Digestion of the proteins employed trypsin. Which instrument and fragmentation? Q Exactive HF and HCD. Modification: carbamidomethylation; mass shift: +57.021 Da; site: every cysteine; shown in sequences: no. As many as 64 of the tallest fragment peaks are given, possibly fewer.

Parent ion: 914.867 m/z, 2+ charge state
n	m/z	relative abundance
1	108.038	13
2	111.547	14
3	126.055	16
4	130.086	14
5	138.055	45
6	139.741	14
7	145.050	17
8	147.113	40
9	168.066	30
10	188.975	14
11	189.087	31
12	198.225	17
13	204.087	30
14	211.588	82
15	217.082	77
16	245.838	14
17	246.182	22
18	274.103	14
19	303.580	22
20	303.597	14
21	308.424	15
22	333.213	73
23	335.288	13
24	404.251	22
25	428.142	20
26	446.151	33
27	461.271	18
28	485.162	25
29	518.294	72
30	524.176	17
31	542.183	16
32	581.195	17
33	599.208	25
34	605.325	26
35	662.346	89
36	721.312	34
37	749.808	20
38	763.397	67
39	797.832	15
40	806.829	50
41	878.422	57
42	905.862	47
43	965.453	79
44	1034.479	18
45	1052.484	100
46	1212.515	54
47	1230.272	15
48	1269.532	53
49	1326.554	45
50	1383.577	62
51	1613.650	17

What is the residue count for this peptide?
The peptide is 21 residues long.

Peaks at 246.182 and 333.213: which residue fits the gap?
The step is 87.031; serine (S) has residue mass 87.032 and matches it.

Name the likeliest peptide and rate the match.
SEGGDGGGCSSDTGSGGASVK - firm, 99%

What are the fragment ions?
130.09 is y1-17, 147.11 is y1, 189.09 is a2, 217.08 is b2, 246.18 is y2, 274.10 is b3, 333.21 is y3, 404.25 is y4, 428.14 is b5-18, 446.15 is b5, 461.27 is y5, 485.16 is b6-18, 518.29 is y6, 542.18 is b7-18, 599.21 is b8-18, 605.33 is y7, 662.35 is y8, 749.81 is y17^2, 763.40 is y9, 806.83 is y19^2, 878.42 is y10, 905.86 is precursor-18^2, 965.45 is y11, 1034.48 is y12-18, 1052.48 is y12, 1212.52 is y13, 1269.53 is y14, 1326.55 is y15, 1383.58 is y16